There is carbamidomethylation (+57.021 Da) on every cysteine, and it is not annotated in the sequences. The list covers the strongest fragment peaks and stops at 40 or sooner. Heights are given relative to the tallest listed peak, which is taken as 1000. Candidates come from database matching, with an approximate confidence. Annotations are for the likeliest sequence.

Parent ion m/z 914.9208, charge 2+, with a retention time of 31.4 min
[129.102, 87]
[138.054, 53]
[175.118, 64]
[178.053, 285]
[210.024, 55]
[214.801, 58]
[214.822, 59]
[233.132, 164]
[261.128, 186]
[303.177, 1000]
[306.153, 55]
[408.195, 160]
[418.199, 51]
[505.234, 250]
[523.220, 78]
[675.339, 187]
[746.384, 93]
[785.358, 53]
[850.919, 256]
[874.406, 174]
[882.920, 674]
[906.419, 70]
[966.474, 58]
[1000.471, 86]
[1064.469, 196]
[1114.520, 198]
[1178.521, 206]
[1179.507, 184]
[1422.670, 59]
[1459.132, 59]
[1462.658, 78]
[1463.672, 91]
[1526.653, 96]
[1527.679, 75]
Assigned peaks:
175.12	y1 +R
303.18	y2 +Q
418.20	y3 +D
505.23	y4 +S
675.34	y6 +GI
746.38	y7 +A
1064.47	y10 +GNM(ox)
1178.52	y11 +N
261.13	b2 +M(ox)L
408.20	b3 +F
523.22	b4 +D
1526.65	b14
1000.47	y10-CH4SO
1114.52	y11-CH4SO
1462.66	b14-CH4SO
233.13	a2
882.92	precursor-CH4SO^2
1463.67	b14-CH4SO iso1
Candidate peptides:
- M(ox)LFDKNGNM(ox)AGISDQR, almost certain, 99%
PTMs: oxidation on M1 and oxidation on M9
Precursor mass error: +1.5 ppm
Matched intensity: 70%
Backbone bonds with an ion: 11 of 15
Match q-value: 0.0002
Protein: Heparin cofactor 2 (SERPIND1, P05546)
Location: 416-431
Taxon: Homo sapiens
Observed mass: 1827.827 Da

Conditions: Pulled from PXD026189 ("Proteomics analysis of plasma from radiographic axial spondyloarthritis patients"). Species: Homo sapiens. The sample: material: depleted plasma; time: baseline; treatment: none (pre-treatment); clinical group: axial spondyloarthritis, responder. Digestion was done with trypsin. The experiment used Q Exactive HF as its mass spectrometer.